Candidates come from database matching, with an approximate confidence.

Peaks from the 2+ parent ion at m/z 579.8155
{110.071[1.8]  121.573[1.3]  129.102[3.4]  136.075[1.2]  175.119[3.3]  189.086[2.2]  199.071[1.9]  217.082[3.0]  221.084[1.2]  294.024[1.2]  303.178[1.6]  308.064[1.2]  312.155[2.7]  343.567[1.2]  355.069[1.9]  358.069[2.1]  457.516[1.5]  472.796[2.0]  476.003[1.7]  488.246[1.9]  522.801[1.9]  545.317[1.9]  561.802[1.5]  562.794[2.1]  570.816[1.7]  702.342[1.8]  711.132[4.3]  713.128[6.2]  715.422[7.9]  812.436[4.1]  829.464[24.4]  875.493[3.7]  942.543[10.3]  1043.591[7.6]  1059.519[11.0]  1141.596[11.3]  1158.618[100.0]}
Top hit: DTINGLNKQR [confident, 99%]
Formula: C47H83N17O17
Theoretical neutral mass: 1157.6153 Da
Mass error: +1.0 ppm
Bonds covered: 7 of 9
Protein: Peptide-N(4)-(N-acetyl-beta-glucosaminyl)asparagine amidase (NGLY1, Q96IV0)
Protein's organism: Homo sapiens
Order not shown by the fragments: G5-L6, N7-K8
Labelled peaks:
| m/z | ion |
|---|---|
| 175.119 | y1 |
| 303.178 | y2 |
| 545.317 | y4 |
| 715.422 | y6 |
| 829.464 | y7 |
| 942.543 | y8 |
| 1043.591 | y9 |
| 217.082 | b2 |
| 812.436 | y7-NH3 |
| 199.071 | b2-H2O |
| 312.155 | b3-H2O |
| 189.086 | a2 |
| 570.816 | precursor-H2O^2+ |
| 1158.618 | precursor |

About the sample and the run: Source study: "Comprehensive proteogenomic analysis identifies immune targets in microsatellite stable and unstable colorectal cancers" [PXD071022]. The sample was sourced from Homo sapiens. Sample conditions: material: primary tumor tissue (colon); clinical group: colorectal adenocarcinoma; extract: HLA class I peptides (W6/32 immunoprecipitation). The peptides were analyzed without enzymatic digestion. Acquisition was done on Orbitrap Ascend.